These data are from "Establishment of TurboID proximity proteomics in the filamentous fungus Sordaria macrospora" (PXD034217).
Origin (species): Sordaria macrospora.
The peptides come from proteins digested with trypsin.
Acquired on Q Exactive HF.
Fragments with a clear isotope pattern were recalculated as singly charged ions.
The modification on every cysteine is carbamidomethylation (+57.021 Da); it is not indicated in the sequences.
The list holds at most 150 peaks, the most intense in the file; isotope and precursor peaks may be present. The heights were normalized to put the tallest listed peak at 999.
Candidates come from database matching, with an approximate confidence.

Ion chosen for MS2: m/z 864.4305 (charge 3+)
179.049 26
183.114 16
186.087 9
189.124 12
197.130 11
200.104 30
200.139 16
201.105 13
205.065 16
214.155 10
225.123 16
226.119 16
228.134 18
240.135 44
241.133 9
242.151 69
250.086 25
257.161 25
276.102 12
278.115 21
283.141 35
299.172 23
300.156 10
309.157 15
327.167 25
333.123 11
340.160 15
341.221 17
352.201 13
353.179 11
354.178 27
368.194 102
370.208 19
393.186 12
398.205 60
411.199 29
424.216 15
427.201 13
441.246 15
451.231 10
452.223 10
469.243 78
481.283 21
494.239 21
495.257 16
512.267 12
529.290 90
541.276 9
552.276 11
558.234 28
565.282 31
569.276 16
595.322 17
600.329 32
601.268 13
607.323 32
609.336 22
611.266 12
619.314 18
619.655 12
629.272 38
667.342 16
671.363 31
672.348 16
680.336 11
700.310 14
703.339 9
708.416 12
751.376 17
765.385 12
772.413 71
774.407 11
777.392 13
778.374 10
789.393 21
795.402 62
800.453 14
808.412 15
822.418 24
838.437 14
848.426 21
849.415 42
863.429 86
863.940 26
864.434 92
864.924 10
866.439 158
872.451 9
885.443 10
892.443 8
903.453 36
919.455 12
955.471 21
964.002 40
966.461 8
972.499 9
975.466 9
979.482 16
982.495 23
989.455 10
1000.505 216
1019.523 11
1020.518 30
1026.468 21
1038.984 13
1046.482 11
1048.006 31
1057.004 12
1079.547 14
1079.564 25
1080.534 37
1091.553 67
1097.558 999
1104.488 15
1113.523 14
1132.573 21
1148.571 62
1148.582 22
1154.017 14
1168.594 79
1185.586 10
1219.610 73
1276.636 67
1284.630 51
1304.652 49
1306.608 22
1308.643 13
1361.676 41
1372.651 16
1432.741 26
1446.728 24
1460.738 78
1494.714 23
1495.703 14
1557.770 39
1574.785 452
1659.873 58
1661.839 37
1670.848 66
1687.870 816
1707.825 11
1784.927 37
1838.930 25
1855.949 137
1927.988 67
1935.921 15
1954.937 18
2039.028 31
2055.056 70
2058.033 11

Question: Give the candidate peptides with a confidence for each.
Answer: APTQAPTQAPGAGAGM[Oxidation]APPMTAAPWAR (strong)

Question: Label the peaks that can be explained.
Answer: 186.087 int. GAG; 200.104 int. QA; 205.065 int. GM[Oxidation]; 226.119 int. APG; 240.135 int. AAP; 242.151 a3; 276.102 int. AGM[Oxidation]; 283.141 int. PGAG; 309.157 int. PTQ-18; 327.167 int. PTQ; 333.123 int. GAGM[Oxidation]; 354.178 int. QAPG; 370.208 a4; 398.205 b4; 411.199 int. PGAGAG; 427.201 int. PPMT; 441.246 a5; 451.231 b5-18; 469.243 b5; 495.257 int. PTQAP; 512.267 y4-17; 529.290 y4; 552.276 int. PTQAPG; 569.276 int. PPMTAA; 600.329 y5; 667.342 b7; 671.363 y6; 772.413 y7; 777.392 b8-18; 778.374 b8-17; 795.402 b8; 848.426 b9-18; 849.415 b9-17; 866.439 b9; 885.443 y8-18; 903.453 y8; 982.495 y9-18; 1000.505 y9; 1020.518 b11; 1079.547 y10-18; 1080.534 y10-17; 1091.553 b12; 1097.558 y10; 1148.571 b13; 1168.594 y11; 1219.610 b14; 1276.636 b15; 1372.651 y13; 1494.714 b17; 1707.825 y18-18